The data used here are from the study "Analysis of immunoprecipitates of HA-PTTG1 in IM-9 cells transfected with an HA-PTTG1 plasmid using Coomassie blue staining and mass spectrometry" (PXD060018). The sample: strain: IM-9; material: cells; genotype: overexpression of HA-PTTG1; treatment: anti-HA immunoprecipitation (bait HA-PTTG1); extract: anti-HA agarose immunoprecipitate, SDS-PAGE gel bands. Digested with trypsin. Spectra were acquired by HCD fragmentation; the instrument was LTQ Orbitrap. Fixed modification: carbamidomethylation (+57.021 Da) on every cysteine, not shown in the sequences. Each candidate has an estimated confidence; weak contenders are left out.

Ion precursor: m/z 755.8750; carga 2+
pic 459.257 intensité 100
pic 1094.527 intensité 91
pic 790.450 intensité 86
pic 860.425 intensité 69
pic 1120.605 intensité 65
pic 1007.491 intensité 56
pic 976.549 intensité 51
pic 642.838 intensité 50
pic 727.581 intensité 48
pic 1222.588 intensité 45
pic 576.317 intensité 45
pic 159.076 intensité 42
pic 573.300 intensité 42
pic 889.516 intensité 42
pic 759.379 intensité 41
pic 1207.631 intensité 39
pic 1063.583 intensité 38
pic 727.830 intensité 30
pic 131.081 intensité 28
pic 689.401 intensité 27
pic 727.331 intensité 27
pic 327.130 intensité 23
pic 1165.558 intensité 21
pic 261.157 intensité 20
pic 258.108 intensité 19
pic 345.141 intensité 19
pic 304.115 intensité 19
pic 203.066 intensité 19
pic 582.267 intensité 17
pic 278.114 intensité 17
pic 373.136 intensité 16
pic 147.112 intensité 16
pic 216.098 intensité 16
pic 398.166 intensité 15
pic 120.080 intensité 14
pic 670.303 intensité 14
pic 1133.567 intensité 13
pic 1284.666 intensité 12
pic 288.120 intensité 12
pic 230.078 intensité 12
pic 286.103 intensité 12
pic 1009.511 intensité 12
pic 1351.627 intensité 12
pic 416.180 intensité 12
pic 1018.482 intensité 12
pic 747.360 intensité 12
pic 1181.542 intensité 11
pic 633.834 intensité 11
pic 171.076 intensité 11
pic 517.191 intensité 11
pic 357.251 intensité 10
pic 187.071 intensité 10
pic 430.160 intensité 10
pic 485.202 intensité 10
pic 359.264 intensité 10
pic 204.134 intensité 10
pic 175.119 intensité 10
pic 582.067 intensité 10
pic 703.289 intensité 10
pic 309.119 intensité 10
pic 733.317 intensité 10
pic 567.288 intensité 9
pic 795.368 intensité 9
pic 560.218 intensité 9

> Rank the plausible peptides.
1. SDTSGSSVTLGCLVK (prob. 99%)

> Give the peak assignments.
y1 147.11
y3 359.26
y5 576.32
y6 689.40
y7 790.45
y8 889.52
y9 976.55
y10 1063.58
y11 1120.61
y12 1207.63
b2 203.07
b3 304.12
b3-H2O 286.10
b4-H2O 373.14
b5-H2O 430.16
b6-H2O 517.19
b8-H2O 703.29
precursor-NH3²⁺ 747.36

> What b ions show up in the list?
b2 and b3.

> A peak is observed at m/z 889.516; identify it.
The peak at m/z 889.516 is assigned to y8, which represents the last 8 residues (VTLGCLVK), charge 1+.

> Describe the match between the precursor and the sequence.
The theoretical value, m/z 755.8745, yields a relative error of +0.6 ppm.

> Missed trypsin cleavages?
No site was missed.